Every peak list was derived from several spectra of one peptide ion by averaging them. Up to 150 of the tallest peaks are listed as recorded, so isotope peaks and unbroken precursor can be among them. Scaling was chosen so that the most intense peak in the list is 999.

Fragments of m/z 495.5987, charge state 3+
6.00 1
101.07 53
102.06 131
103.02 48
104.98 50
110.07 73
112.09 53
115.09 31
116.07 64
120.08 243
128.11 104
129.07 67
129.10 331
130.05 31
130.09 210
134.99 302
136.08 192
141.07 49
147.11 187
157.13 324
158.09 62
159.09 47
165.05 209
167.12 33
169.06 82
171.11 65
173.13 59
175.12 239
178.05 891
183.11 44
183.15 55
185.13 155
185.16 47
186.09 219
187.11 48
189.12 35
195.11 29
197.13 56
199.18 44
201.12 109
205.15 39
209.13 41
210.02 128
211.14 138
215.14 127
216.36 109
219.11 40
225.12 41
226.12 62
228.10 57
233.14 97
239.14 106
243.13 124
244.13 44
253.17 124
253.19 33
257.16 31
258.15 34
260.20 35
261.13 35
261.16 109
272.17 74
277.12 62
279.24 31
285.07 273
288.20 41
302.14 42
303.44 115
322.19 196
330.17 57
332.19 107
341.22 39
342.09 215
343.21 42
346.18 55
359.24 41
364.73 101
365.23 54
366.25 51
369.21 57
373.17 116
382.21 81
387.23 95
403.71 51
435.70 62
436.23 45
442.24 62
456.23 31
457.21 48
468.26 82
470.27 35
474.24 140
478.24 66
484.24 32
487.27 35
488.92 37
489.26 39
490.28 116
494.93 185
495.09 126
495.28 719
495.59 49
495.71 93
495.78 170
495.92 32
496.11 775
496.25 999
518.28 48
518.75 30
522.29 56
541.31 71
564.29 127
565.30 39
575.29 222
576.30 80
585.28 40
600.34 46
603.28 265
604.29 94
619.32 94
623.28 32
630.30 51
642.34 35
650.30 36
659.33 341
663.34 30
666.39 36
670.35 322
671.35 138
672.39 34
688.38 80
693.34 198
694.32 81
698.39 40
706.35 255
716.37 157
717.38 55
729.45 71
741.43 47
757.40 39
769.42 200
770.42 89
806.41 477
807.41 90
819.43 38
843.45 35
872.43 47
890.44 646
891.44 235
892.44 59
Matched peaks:
101.07 → immonium Q
102.06 → immonium E
112.09 → immonium R-NH3
158.09 → y1-NH3
175.12 → y1
302.14 → y5++
346.18 → y3
442.24 → b4
456.23 → y4-H2O
457.21 → y4-NH3
474.24 → y4
495.59 → p+++
495.92 → p+++ isotope
522.29 → y9++
541.31 → b5
585.28 → y5-H2O
603.28 → y5
604.29 → y5 isotope
670.35 → b6
671.35 → b6 isotope
716.37 → y6
717.38 → y6 isotope
741.43 → a7
769.42 → b7
770.42 → b7 isotope
Peptide: GRLDVEVIEQNGR (prob. 90%)
Mods: none; Matched intensity: 14%; Stretches of unproven order: G1-D4, N11-G12

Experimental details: The sample was taken from Escherichia coli. Fragmentation mode: HCD.